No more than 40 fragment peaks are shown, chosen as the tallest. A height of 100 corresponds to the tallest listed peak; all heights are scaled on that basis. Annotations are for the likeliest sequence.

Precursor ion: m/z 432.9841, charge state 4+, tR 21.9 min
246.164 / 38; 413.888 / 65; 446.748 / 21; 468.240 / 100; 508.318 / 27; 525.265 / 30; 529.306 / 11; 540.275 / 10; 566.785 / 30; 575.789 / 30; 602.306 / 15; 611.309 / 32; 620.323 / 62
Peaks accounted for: b11^2 (611.309), b10^2 (575.789), b9^2 (525.265), b10-18^2 (566.785), y4 (508.318), b11-18^2 (602.306)
Best hit: AHKDLAHFETAYVVK, possible, 60%

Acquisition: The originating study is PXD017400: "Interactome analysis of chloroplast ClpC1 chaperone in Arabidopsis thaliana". Organism: Arabidopsis thaliana. Conditions of this sample: material: rosette leaf, StrepTactin affinity eluate. Enzyme used for proteolysis: trypsin. Data were collected on Q Exactive.